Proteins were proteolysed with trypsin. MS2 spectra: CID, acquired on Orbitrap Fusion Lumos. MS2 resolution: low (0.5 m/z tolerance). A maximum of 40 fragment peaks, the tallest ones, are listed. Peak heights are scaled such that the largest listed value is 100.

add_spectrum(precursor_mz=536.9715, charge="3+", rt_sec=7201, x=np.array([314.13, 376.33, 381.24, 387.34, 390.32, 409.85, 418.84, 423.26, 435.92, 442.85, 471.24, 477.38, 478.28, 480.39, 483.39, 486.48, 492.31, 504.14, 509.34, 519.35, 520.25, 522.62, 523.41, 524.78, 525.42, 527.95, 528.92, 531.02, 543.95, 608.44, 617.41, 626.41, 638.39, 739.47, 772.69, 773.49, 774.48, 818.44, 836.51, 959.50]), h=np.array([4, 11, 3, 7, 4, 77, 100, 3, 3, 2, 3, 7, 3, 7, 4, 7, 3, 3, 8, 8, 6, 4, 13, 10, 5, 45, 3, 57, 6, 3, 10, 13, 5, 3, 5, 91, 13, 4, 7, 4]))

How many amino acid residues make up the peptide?
Its length is 10 residues.

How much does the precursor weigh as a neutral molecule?
Take the m/z, subtract 1.00728, multiply what remains by 3, and you get 1607.893 Da.

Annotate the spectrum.
y1 +K[TMT6plex] 376.33, y2 +F 523.41, y3 +D 638.39, y4 +T 739.47, y5 +P 836.51, y5++ 418.84, y6++ +F 492.31, b4 626.41, b5 +F 773.49, b5++ 387.34, b6++ +P 435.92, b7++ +T 486.48, b8++ +D 543.95, b9++ +F 617.41, y5-H2O++ 409.85, p-H2O+++ 531.02, b5 iso1 774.48

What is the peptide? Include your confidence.
[TMT6plex]-APDLFPTDFK[TMT6plex]
Probability: 0.99

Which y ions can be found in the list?
y1, y2, y3, y4, y5 and y6.

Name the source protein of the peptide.
Transcription initiation factor IIB (GTF2B, Q00403), residues 296 to 305.